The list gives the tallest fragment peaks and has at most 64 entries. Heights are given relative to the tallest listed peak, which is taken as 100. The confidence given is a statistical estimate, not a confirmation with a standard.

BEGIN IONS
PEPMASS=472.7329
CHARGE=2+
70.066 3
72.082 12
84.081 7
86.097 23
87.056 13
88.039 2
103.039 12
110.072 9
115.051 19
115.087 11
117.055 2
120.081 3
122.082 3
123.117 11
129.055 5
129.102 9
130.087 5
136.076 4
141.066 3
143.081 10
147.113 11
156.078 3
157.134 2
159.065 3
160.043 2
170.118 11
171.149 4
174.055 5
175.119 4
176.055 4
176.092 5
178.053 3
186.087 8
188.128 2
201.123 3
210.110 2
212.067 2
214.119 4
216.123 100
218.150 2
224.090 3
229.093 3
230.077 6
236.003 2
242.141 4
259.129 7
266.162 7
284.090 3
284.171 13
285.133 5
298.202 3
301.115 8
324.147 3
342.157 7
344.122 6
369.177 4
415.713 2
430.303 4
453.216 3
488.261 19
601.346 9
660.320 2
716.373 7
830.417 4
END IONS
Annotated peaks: {"y1": 147.113, "y2": 284.171, "y4": 488.261, "y5": 601.346, "y6": 716.373, "y7": 830.417, "y7^2": 415.713, "b1": 115.051, "b2": 229.093, "b3": 344.122, "y1-H2O": 129.102, "y1-NH3": 130.087, "y2-H2O": 266.162, "b2-NH3": 212.067, "a1": 87.056, "internal-GFH": 342.157, "imm. K-NH3": 84.081, "imm. L/I": 86.097, "imm. D": 88.039, "imm. H": 110.072, "imm. F": 120.081}
First choice: [+43.0058]-ANDIGFHK (good)
Modified residues: carbamylation on the N-terminus; Monoisotopic mass: 943.4512 Da; Intensity explained: 38%; Cleavages seen: 6 of 7; Protein: Small ribosomal subunit protein uS14B (RPS29B, P41058); Residues: 47-54; Organism: Saccharomyces cerevisiae; Observed mass: 943.451 Da; Residues the ladder does not order: G5-F6

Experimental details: The study's record names Chlamydomonas reinhardtii and Saccharomyces cerevisiae. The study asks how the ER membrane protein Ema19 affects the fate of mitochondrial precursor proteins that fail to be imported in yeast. The sample: material: cell lysate; medium: full medium with 2% glucose; extract: GFP-Trap co-immunoprecipitation, on-bead tryptic digest. The protein sample was treated with trypsin for digestion. Mass spectrometer used: Q Exactive HF. The peak lists were processed by MaxQuant, which moves fragments of known charge to their 1+ m/z.